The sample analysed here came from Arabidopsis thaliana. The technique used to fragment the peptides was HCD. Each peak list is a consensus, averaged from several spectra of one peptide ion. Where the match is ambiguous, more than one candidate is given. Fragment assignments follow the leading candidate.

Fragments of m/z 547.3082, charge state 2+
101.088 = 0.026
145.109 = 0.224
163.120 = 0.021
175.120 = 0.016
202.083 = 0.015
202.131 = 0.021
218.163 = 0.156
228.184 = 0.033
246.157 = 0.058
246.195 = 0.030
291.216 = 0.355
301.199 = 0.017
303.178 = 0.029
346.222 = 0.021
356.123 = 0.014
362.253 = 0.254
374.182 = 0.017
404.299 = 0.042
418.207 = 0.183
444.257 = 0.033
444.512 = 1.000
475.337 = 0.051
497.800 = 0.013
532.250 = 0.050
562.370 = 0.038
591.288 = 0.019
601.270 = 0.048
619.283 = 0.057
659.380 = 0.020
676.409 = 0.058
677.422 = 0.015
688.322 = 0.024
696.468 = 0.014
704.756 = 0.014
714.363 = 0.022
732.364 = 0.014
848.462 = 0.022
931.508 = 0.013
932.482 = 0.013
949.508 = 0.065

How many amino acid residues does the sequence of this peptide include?
Residues: 8.

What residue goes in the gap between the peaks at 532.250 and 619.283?
Gap of 87.033 observed, consistent with residue mass 87.032 for serine (S).

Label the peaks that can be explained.
291.216 y1
362.253 y2
475.337 y3
562.370 y4
676.409 y5
848.462 y7
246.157 b1
303.178 b2
418.207 b3
532.250 b4
619.283 b5
732.364 b6
659.380 y5-NH3
601.270 b5-H2O
714.363 b6-H2O
218.163 a1
591.288 a5
202.083 int NS
145.109 cleaved tag
677.422 y5 iso1

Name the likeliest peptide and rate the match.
{"[iTRAQ4plex]-TGDNSLAK[iTRAQ4plex]": "firm, 99%"}

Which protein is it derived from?
ABC transporter I family member 6, chloroplastic (ABCI6, Q9CAF5), residues 319 to 326.

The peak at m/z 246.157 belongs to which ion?
The identity of the m/z 246.157 peak is b1: the first residue (T), charge 1+.

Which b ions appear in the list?
b1, b2, b3, b4, b5 and b6.